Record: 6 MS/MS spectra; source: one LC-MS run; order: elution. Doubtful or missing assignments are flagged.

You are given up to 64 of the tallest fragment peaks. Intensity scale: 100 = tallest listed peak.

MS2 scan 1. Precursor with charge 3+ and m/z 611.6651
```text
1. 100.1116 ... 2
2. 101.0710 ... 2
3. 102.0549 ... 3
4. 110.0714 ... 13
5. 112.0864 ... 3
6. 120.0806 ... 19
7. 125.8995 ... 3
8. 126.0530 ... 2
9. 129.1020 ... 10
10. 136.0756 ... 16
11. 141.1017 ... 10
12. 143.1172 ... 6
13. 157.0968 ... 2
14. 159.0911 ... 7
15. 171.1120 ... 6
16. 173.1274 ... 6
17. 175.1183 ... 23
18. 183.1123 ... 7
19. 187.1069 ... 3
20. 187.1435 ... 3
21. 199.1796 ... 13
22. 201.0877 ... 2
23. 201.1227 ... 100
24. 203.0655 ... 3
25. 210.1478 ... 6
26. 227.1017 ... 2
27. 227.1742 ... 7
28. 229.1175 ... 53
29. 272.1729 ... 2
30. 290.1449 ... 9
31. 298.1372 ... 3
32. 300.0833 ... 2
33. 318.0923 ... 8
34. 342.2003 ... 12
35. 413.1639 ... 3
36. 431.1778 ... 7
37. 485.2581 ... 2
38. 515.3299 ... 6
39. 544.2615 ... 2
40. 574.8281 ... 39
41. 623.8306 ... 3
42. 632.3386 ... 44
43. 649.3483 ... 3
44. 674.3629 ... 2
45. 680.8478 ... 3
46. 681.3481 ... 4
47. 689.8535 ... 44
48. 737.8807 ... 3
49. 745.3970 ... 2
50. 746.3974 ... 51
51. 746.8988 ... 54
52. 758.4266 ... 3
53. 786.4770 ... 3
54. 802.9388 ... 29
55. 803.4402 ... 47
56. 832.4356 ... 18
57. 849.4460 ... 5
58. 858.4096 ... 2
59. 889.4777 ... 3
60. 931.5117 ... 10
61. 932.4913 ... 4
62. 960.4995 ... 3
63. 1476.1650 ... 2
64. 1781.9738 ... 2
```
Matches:
1. DLLLDDSLVSIFGNRR (90%)
PTMs: none
Mass error: -3.1 ppm
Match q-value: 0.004
Source protein: Peroxiredoxin-5, mitochondrial (PRDX5, P30044)
Protein positions: 162-177
Termini: one end was not made by the enzyme
Residues whose order the peaks leave open: D1-L2, S7-I11, F12-R15
Matched peaks:
```text
1. 100.1116 ... 2 [?]
2. 101.0710 ... 2 [?]
3. 102.0549 ... 3 [?]
4. 110.0714 ... 13 [?]
5. 112.0864 ... 3 [imm(R-NH3)]
6. 120.0806 ... 19 [imm(F)]
7. 125.8995 ... 3 [?]
8. 126.0530 ... 2 [?]
9. 129.1020 ... 10 [?]
10. 136.0756 ... 16 [?]
11. 141.1017 ... 10 [?]
12. 143.1172 ... 6 [?]
13. 157.0968 ... 2 [?]
14. 159.0911 ... 7 [?]
15. 171.1120 ... 6 [?]
16. 173.1274 ... 6 [?]
17. 175.1183 ... 23 [y1]
18. 183.1123 ... 7 [?]
19. 187.1069 ... 3 [internal VS]
20. 187.1435 ... 3 [?]
21. 199.1796 ... 13 [internal LL-CO]
22. 201.0877 ... 2 [?]
23. 201.1227 ... 100 [a2]
24. 203.0655 ... 3 [internal DS]
25. 210.1478 ... 6 [?]
26. 227.1017 ... 2 [?]
27. 227.1742 ... 7 [internal LL]
28. 229.1175 ... 53 [b2]
29. 272.1729 ... 2 [?]
30. 290.1449 ... 9 [?]
31. 298.1372 ... 3 [?]
32. 300.0833 ... 2 [internal DDS-H2O]
33. 318.0923 ... 8 [internal DDS]
34. 342.2003 ... 12 [b3]
35. 413.1639 ... 3 [?]
36. 431.1778 ... 7 [internal LDDS]
37. 485.2581 ... 2 [y4-NH3]
38. 515.3299 ... 6 [?]
39. 544.2615 ... 2 [?]
40. 574.8281 ... 39 [y10²⁺]
41. 623.8306 ... 3 [y11-NH3²⁺]
42. 632.3386 ... 44 [y11²⁺]
43. 649.3483 ... 3 [y5]
44. 674.3629 ... 2 [?]
45. 680.8478 ... 3 [y12-H2O²⁺]
46. 681.3481 ... 4 [y12-NH3²⁺]
47. 689.8535 ... 44 [y12²⁺]
48. 737.8807 ... 3 [y13-NH3²⁺]
49. 745.3970 ... 2 [?]
50. 746.3974 ... 51 [y13²⁺]
51. 746.8988 ... 54 [y13²⁺+i]
52. 758.4266 ... 3 [?]
53. 786.4770 ... 3 [?]
54. 802.9388 ... 29 [y14²⁺]
55. 803.4402 ... 47 [y14²⁺+i]
56. 832.4356 ... 18 [y7-NH3]
57. 849.4460 ... 5 [?]
58. 858.4096 ... 2 [?]
59. 889.4777 ... 3 [?]
60. 931.5117 ... 10 [y8-NH3]
61. 932.4913 ... 4 [?]
62. 960.4995 ... 3 [?]
63. 1476.1650 ... 2 [?]
64. 1781.9738 ... 2 [?]
```

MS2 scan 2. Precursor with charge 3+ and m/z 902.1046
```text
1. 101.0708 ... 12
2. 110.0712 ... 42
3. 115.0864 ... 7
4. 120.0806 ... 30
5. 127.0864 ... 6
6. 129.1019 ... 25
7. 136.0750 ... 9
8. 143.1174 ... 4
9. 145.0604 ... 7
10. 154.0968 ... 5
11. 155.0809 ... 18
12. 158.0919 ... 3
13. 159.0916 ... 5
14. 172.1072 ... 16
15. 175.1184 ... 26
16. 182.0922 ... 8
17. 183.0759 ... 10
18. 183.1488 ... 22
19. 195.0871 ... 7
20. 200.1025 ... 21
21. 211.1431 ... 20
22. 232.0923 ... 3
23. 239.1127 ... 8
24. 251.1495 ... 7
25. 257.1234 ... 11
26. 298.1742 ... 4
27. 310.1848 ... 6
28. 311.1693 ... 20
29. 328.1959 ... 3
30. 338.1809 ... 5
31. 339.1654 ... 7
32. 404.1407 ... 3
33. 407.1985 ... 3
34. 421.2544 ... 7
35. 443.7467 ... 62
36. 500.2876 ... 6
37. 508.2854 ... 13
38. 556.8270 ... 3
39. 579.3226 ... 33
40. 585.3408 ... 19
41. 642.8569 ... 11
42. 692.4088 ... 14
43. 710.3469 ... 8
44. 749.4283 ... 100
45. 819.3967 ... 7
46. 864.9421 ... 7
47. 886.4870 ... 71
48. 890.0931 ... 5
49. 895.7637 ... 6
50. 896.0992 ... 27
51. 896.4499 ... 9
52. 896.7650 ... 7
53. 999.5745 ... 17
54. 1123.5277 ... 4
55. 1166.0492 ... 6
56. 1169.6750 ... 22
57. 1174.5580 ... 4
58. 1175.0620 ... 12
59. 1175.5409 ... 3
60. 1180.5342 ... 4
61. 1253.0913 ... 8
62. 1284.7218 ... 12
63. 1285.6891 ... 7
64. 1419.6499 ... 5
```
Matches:
1. QAGVCFGDSGSPLVCNGLIHGIASFVR (90%)
PTMs: none
Mass error: -12.6 ppm
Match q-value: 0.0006
Source protein: Neutrophil elastase (ELANE, P08246)
Protein positions: 194-220
Residues whose order the peaks leave open: Q1-A2, V4-N16, F25-V26
Matched peaks:
```text
1. 101.0708 ... 12 [a1]
2. 110.0712 ... 42 [imm(H)]
3. 115.0864 ... 7 [?]
4. 120.0806 ... 30 [imm(F)]
5. 127.0864 ... 6 [?]
6. 129.1019 ... 25 [?]
7. 136.0750 ... 9 [?]
8. 143.1174 ... 4 [?]
9. 145.0604 ... 7 [internal SG]
10. 154.0968 ... 5 [?]
11. 155.0809 ... 18 [?]
12. 158.0919 ... 3 [y1-NH3]
13. 159.0916 ... 5 [?]
14. 172.1072 ... 16 [a2]
15. 175.1184 ... 26 [y1]
16. 182.0922 ... 8 [b2-H2O]
17. 183.0759 ... 10 [b2-NH3]
18. 183.1488 ... 22 [internal PL-CO]
19. 195.0871 ... 7 [internal HG]
20. 200.1025 ... 21 [b2]
21. 211.1431 ... 20 [internal PL]
22. 232.0923 ... 3 [internal SGS]
23. 239.1127 ... 8 [b3-H2O]
24. 251.1495 ... 7 [internal IH]
25. 257.1234 ... 11 [b3]
26. 298.1742 ... 4 [internal SPL]
27. 310.1848 ... 6 [?]
28. 311.1693 ... 20 [?]
29. 328.1959 ... 3 [?]
30. 338.1809 ... 5 [b4-H2O]
31. 339.1654 ... 7 [b4-NH3]
32. 404.1407 ... 3 [?]
33. 407.1985 ... 3 [?]
34. 421.2544 ... 7 [y3]
35. 443.7467 ... 62 [y8²⁺]
36. 500.2876 ... 6 [y9²⁺]
37. 508.2854 ... 13 [y4]
38. 556.8270 ... 3 [y10²⁺]
39. 579.3226 ... 33 [y5]
40. 585.3408 ... 19 [y11²⁺]
41. 642.8569 ... 11 [?]
42. 692.4088 ... 14 [y6]
43. 710.3469 ... 8 [?]
44. 749.4283 ... 100 [y7]
45. 819.3967 ... 7 [?]
46. 864.9421 ... 7 [?]
47. 886.4870 ... 71 [y8]
48. 890.0931 ... 5 [?]
49. 895.7637 ... 6 [?]
50. 896.0992 ... 27 [?]
51. 896.4499 ... 9 [?]
52. 896.7650 ... 7 [?]
53. 999.5745 ... 17 [y9]
54. 1123.5277 ... 4 [?]
55. 1166.0492 ... 6 [?]
56. 1169.6750 ... 22 [y11]
57. 1174.5580 ... 4 [?]
58. 1175.0620 ... 12 [?]
59. 1175.5409 ... 3 [?]
60. 1180.5342 ... 4 [?]
61. 1253.0913 ... 8 [?]
62. 1284.7218 ... 12 [?]
63. 1285.6891 ... 7 [?]
64. 1419.6499 ... 5 [?]
```

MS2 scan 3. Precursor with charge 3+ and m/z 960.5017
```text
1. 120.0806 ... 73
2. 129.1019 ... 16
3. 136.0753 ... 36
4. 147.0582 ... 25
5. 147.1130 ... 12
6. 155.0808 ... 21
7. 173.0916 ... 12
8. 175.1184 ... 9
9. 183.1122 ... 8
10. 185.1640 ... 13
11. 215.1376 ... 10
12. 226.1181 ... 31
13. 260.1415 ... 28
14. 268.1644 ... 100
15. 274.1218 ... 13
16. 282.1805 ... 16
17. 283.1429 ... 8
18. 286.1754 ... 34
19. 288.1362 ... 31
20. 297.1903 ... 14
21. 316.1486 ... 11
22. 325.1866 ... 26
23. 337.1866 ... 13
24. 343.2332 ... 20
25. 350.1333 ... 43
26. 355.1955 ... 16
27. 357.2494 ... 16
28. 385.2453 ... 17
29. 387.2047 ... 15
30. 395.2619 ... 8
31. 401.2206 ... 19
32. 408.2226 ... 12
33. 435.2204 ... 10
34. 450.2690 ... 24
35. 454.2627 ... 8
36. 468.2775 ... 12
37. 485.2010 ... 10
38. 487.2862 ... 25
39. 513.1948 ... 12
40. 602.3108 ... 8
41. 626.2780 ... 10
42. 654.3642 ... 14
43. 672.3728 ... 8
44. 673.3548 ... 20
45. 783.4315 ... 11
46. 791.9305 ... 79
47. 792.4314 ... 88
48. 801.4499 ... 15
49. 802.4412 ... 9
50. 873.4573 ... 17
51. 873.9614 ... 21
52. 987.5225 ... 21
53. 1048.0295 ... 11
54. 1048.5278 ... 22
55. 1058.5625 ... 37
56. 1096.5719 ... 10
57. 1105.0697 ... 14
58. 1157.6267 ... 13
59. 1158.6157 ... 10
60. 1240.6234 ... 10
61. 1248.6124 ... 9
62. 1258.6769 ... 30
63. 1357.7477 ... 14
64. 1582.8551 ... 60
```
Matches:
1. ATLVC(pam)LISDFYPGAVTVAWKADGSPVK (75%)
Matched peaks:
```text
1. 120.0806 ... 73 [imm(F)]
2. 129.1019 ... 16 [y1-H2O]
3. 136.0753 ... 36 [imm(Y)]
4. 147.0582 ... 25 [?]
5. 147.1130 ... 12 [y1]
6. 155.0808 ... 21 [b2-H2O]
7. 173.0916 ... 12 [b2]
8. 175.1184 ... 9 [?]
9. 183.1122 ... 8 [?]
10. 185.1640 ... 13 [?]
11. 215.1376 ... 10 [internal TL]
12. 226.1181 ... 31 [internal PGA]
13. 260.1415 ... 28 [internal C(pam)L-CO]
14. 268.1644 ... 100 [b3-H2O]
15. 274.1218 ... 13 [internal VC(pam)]
16. 282.1805 ... 16 [?]
17. 283.1429 ... 8 [?]
18. 286.1754 ... 34 [b3]
19. 288.1362 ... 31 [internal C(pam)L]
20. 297.1903 ... 14 [?]
21. 316.1486 ... 11 [internal ISD]
22. 325.1866 ... 26 [internal PGAV]
23. 337.1866 ... 13 [?]
24. 343.2332 ... 20 [y3]
25. 350.1333 ... 43 [internal SDF]
26. 355.1955 ... 16 [?]
27. 357.2494 ... 16 [a4]
28. 385.2453 ... 17 [b4]
29. 387.2047 ... 15 [internal LVC(pam)]
30. 395.2619 ... 8 [?]
31. 401.2206 ... 19 [y8²⁺]
32. 408.2226 ... 12 [?]
33. 435.2204 ... 10 [?]
34. 450.2690 ... 24 [?]
35. 454.2627 ... 8 [?]
36. 468.2775 ... 12 [?]
37. 485.2010 ... 10 [?]
38. 487.2862 ... 25 [y5]
39. 513.1948 ... 12 [internal SDFY]
40. 602.3108 ... 8 [y6]
41. 626.2780 ... 10 [?]
42. 654.3642 ... 14 [b6-H2O]
43. 672.3728 ... 8 [b6]
44. 673.3548 ... 20 [y7]
45. 783.4315 ... 11 [y8-H2O]
46. 791.9305 ... 79 [y16²⁺]
47. 792.4314 ... 88 [y16²⁺+i]
48. 801.4499 ... 15 [y8]
49. 802.4412 ... 9 [?]
50. 873.4573 ... 17 [y17²⁺]
51. 873.9614 ... 21 [y17²⁺+i]
52. 987.5225 ... 21 [b9]
53. 1048.0295 ... 11 [y20²⁺]
54. 1048.5278 ... 22 [y20²⁺+i]
55. 1058.5625 ... 37 [y10]
56. 1096.5719 ... 10 [?]
57. 1105.0697 ... 14 [?]
58. 1157.6267 ... 13 [y11]
59. 1158.6157 ... 10 [?]
60. 1240.6234 ... 10 [?]
61. 1248.6124 ... 9 [?]
62. 1258.6769 ... 30 [y12]
63. 1357.7477 ... 14 [y13]
64. 1582.8551 ... 60 [y16]
```

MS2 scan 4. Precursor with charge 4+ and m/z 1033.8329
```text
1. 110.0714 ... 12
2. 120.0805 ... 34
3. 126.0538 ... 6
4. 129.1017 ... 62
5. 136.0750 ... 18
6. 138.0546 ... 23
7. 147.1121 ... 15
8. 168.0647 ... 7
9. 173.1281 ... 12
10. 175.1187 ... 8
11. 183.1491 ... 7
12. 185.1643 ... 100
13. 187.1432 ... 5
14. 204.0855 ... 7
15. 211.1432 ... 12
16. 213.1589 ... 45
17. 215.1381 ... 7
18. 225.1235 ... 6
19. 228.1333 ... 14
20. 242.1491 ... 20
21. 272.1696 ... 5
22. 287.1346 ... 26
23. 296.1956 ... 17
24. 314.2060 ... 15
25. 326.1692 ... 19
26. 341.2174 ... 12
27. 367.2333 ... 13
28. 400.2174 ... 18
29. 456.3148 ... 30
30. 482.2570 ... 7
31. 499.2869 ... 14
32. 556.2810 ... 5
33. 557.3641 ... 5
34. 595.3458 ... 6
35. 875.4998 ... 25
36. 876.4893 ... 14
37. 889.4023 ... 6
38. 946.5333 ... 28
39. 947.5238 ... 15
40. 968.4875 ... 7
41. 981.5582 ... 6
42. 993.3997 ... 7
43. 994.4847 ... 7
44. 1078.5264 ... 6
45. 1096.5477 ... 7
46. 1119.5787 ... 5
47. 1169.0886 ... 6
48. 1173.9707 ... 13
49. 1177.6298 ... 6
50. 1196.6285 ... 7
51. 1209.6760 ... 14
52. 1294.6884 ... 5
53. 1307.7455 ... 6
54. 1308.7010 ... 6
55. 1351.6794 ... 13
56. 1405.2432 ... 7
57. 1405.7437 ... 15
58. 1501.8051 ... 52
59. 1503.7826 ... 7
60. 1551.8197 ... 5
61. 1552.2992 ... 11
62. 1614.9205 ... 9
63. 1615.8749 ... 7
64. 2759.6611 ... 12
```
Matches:
1. VITANILQLQVKPSAN(deam)DQELLVKIPLDMVAGFNTPLVK at M+1 (40%)
2. VITANILQLQVKPSANDQELLVKIPLDMVAGFNTPLVK at M+2 (20%)
3. VITANILQLQVKPSANDQ(deam)ELLVKIPLDMVAGFNTPLVK at M+1 (10%)
4. VITANILQLQVKPSANDQELLVKIPLDMVAGFN(deam)TPLVK at M+1 (10%)
A deamidated peptide is hard to tell from a heavier isotope of the unmodified one.
Matched peaks, taking the likeliest candidate:
```text
1. 110.0714 ... 12 [?]
2. 120.0805 ... 34 [imm(F)]
3. 126.0538 ... 6 [?]
4. 129.1017 ... 62 [y1-H2O]
5. 136.0750 ... 18 [?]
6. 138.0546 ... 23 [?]
7. 147.1121 ... 15 [y1]
8. 168.0647 ... 7 [?]
9. 173.1281 ... 12 [?]
10. 175.1187 ... 8 [?]
11. 183.1491 ... 7 [internal IP-CO]
12. 185.1643 ... 100 [a2]
13. 187.1432 ... 5 [internal IT-CO]
14. 204.0855 ... 7 [?]
15. 211.1432 ... 12 [internal IP]
16. 213.1589 ... 45 [b2]
17. 215.1381 ... 7 [internal IT]
18. 225.1235 ... 6 [?]
19. 228.1333 ... 14 [internal NI]
20. 242.1491 ... 20 [internal LQ]
21. 272.1696 ... 5 [?]
22. 287.1346 ... 26 [internal TAN]
23. 296.1956 ... 17 [b3-H2O]
24. 314.2060 ... 15 [b3]
25. 326.1692 ... 19 [internal PLD]
26. 341.2174 ... 12 [internal NIL]
27. 367.2333 ... 13 [b4-H2O]
28. 400.2174 ... 18 [internal ITAN]
29. 456.3148 ... 30 [y4]
30. 482.2570 ... 7 [b5-NH3]
31. 499.2869 ... 14 [b5]
32. 556.2810 ... 5 [internal PLDMV]
33. 557.3641 ... 5 [y5]
34. 595.3458 ... 6 [b6-NH3]
35. 875.4998 ... 25 [y8]
36. 876.4893 ... 14 [?]
37. 889.4023 ... 6 [?]
38. 946.5333 ... 28 [y9]
39. 947.5238 ... 15 [?]
40. 968.4875 ... 7 [?]
41. 981.5582 ... 6 [?]
42. 993.3997 ... 7 [?]
43. 994.4847 ... 7 [?]
44. 1078.5264 ... 6 [?]
45. 1096.5477 ... 7 [?]
46. 1119.5787 ... 5 [?]
47. 1169.0886 ... 6 [?]
48. 1173.9707 ... 13 [y32³⁺]
49. 1177.6298 ... 6 [?]
50. 1196.6285 ... 7 [?]
51. 1209.6760 ... 14 [?]
52. 1294.6884 ... 5 [?]
53. 1307.7455 ... 6 [?]
54. 1308.7010 ... 6 [?]
55. 1351.6794 ... 13 [?]
56. 1405.2432 ... 7 [?]
57. 1405.7437 ... 15 [y26²⁺]
58. 1501.8051 ... 52 [y14]
59. 1503.7826 ... 7 [?]
60. 1551.8197 ... 5 [?]
61. 1552.2992 ... 11 [?]
62. 1614.9205 ... 9 [?]
63. 1615.8749 ... 7 [?]
64. 2759.6611 ... 12 [?]
```

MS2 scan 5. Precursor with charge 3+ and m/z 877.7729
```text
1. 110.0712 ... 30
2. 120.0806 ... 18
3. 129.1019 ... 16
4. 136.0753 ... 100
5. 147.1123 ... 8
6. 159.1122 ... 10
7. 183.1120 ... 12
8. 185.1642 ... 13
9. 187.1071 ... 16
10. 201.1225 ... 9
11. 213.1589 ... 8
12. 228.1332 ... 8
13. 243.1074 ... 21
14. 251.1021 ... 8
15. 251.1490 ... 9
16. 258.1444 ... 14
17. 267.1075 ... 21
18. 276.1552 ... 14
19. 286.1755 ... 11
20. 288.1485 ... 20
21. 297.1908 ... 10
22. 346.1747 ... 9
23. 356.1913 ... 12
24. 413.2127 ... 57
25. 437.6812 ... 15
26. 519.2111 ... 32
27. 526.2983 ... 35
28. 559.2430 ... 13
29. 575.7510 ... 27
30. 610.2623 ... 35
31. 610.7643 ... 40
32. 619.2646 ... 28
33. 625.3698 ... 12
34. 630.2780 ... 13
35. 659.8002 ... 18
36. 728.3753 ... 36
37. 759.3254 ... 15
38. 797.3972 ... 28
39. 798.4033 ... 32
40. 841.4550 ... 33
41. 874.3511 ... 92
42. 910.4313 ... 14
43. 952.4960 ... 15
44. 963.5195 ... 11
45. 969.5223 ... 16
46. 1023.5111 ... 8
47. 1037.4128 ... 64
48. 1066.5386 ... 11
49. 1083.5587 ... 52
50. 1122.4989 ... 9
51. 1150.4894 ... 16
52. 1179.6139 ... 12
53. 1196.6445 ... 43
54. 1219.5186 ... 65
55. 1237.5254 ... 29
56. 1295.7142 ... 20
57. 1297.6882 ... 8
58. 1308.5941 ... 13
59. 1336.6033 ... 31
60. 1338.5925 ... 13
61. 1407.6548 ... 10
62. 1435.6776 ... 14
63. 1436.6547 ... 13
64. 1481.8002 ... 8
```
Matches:
1. RMPC(pam)AEDYLSVVLNQLCVLHEK (70%)
Matched peaks:
```text
1. 110.0712 ... 30 [imm(H)]
2. 120.0806 ... 18 [?]
3. 129.1019 ... 16 [y1-H2O]
4. 136.0753 ... 100 [imm(Y)]
5. 147.1123 ... 8 [y1]
6. 159.1122 ... 10 [internal SV-CO]
7. 183.1120 ... 12 [internal LS-H2O]
8. 185.1642 ... 13 [internal VL-CO]
9. 187.1071 ... 16 [internal SV]
10. 201.1225 ... 9 [internal LS]
11. 213.1589 ... 8 [internal VL]
12. 228.1332 ... 8 [internal LN]
13. 243.1074 ... 21 [internal NQ]
14. 251.1021 ... 8 [?]
15. 251.1490 ... 9 [internal LH]
16. 258.1444 ... 14 [y2-H2O]
17. 267.1075 ... 21 [internal HE]
18. 276.1552 ... 14 [y2]
19. 286.1755 ... 11 [internal SVV]
20. 288.1485 ... 20 [b2]
21. 297.1908 ... 10 [?]
22. 346.1747 ... 9 [?]
23. 356.1913 ... 12 [internal LNQ]
24. 413.2127 ... 57 [y3]
25. 437.6812 ... 15 [b7²⁺]
26. 519.2111 ... 32 [b8²⁺]
27. 526.2983 ... 35 [y4]
28. 559.2430 ... 13 [b4]
29. 575.7510 ... 27 [b9²⁺]
30. 610.2623 ... 35 [b10-H2O²⁺]
31. 610.7643 ... 40 [b10-NH3²⁺]
32. 619.2646 ... 28 [b10²⁺]
33. 625.3698 ... 12 [y5]
34. 630.2780 ... 13 [b5]
35. 659.8002 ... 18 [b11-H2O²⁺]
36. 728.3753 ... 36 [y6]
37. 759.3254 ... 15 [b6]
38. 797.3972 ... 28 [?]
39. 798.4033 ... 32 [?]
40. 841.4550 ... 33 [y7]
41. 874.3511 ... 92 [b7]
42. 910.4313 ... 14 [?]
43. 952.4960 ... 15 [y8-NH3]
44. 963.5195 ... 11 [?]
45. 969.5223 ... 16 [y8]
46. 1023.5111 ... 8 [?]
47. 1037.4128 ... 64 [b8]
48. 1066.5386 ... 11 [y9-NH3]
49. 1083.5587 ... 52 [y9]
50. 1122.4989 ... 9 [a9]
51. 1150.4894 ... 16 [b9]
52. 1179.6139 ... 12 [y10-NH3]
53. 1196.6445 ... 43 [y10]
54. 1219.5186 ... 65 [b10-H2O]
55. 1237.5254 ... 29 [b10]
56. 1295.7142 ... 20 [y11]
57. 1297.6882 ... 8 [?]
58. 1308.5941 ... 13 [?]
59. 1336.6033 ... 31 [b11]
60. 1338.5925 ... 13 [?]
61. 1407.6548 ... 10 [?]
62. 1435.6776 ... 14 [b12]
63. 1436.6547 ... 13 [?]
64. 1481.8002 ... 8 [y13]
```

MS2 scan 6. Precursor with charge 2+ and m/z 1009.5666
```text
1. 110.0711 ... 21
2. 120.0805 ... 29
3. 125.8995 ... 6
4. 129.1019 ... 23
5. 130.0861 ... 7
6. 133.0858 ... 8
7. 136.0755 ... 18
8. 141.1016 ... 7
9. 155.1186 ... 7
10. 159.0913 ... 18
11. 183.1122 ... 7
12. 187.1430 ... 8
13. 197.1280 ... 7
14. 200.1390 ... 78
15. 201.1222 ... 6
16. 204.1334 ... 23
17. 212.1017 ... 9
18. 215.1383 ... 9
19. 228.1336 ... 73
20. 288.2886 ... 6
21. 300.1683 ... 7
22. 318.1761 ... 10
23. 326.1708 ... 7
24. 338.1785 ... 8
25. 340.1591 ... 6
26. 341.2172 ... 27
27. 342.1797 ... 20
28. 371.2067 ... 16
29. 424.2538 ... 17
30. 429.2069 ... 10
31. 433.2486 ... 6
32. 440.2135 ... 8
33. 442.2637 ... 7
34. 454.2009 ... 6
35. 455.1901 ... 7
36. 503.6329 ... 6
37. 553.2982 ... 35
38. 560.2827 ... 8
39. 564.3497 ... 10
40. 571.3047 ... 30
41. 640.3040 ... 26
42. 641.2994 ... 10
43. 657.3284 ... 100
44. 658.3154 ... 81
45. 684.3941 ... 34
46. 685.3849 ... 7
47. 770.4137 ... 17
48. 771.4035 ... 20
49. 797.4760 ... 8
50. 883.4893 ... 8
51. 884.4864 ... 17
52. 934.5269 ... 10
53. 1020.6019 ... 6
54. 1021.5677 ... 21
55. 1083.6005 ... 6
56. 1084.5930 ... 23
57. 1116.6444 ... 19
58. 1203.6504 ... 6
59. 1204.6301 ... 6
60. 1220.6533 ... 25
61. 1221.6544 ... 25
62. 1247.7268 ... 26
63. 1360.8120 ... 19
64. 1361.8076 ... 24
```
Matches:
1. NIITEIIHSILLPN(deam)QNGK (60%)
2. NIITEIIHSILLPNQ(deam)NGK (15%)
3. NIITEIIHSILLPNQN(deam)GK (5%)
The doubt is over which residue is modified.
Matched peaks, taking the likeliest candidate:
```text
1. 110.0711 ... 21 [imm(H)]
2. 120.0805 ... 29 [?]
3. 125.8995 ... 6 [?]
4. 129.1019 ... 23 [y1-H2O]
5. 130.0861 ... 7 [y1-NH3]
6. 133.0858 ... 8 [?]
7. 136.0755 ... 18 [?]
8. 141.1016 ... 7 [?]
9. 155.1186 ... 7 [?]
10. 159.0913 ... 18 [?]
11. 183.1122 ... 7 [internal SI-H2O]
12. 187.1430 ... 8 [internal IT-CO]
13. 197.1280 ... 7 [internal IT-H2O]
14. 200.1390 ... 78 [a2]
15. 201.1222 ... 6 [internal SI]
16. 204.1334 ... 23 [y2]
17. 212.1017 ... 9 [?]
18. 215.1383 ... 9 [internal IT]
19. 228.1336 ... 73 [b2]
20. 288.2886 ... 6 [?]
21. 300.1683 ... 7 [y3-H2O]
22. 318.1761 ... 10 [y3]
23. 326.1708 ... 7 [internal LPN(deam)]
24. 338.1785 ... 8 [internal IHS]
25. 340.1591 ... 6 [?]
26. 341.2172 ... 27 [b3]
27. 342.1797 ... 20 [?]
28. 371.2067 ... 16 [?]
29. 424.2538 ... 17 [b4-H2O]
30. 429.2069 ... 10 [y4-NH3]
31. 433.2486 ... 6 [?]
32. 440.2135 ... 8 [?]
33. 442.2637 ... 7 [b4]
34. 454.2009 ... 6 [?]
35. 455.1901 ... 7 [internal PN(deam)QN]
36. 503.6329 ... 6 [?]
37. 553.2982 ... 35 [b5-H2O]
38. 560.2827 ... 8 [?]
39. 564.3497 ... 10 [?]
40. 571.3047 ... 30 [b5]
41. 640.3040 ... 26 [?]
42. 641.2994 ... 10 [?]
43. 657.3284 ... 100 [?]
44. 658.3154 ... 81 [y6]
45. 684.3941 ... 34 [b6]
46. 685.3849 ... 7 [?]
47. 770.4137 ... 17 [?]
48. 771.4035 ... 20 [y7]
49. 797.4760 ... 8 [b7]
50. 883.4893 ... 8 [?]
51. 884.4864 ... 17 [y8]
52. 934.5269 ... 10 [b8]
53. 1020.6019 ... 6 [?]
54. 1021.5677 ... 21 [b9]
55. 1083.6005 ... 6 [?]
56. 1084.5930 ... 23 [y10]
57. 1116.6444 ... 19 [b10-H2O]
58. 1203.6504 ... 6 [y11-H2O]
59. 1204.6301 ... 6 [y11-NH3]
60. 1220.6533 ... 25 [?]
61. 1221.6544 ... 25 [y11]
62. 1247.7268 ... 26 [b11]
63. 1360.8120 ... 19 [b12]
64. 1361.8076 ... 24 [b12+i]
```

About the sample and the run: Organisms in this study: Mycobacterium tuberculosis and Homo sapiens. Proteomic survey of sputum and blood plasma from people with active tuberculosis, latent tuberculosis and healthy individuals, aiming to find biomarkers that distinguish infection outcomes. The sample: extract: FASP tryptic digest. The digest was prepared with trypsin. Mass spectrometer: Q Exactive. Fragmentation method: HCD.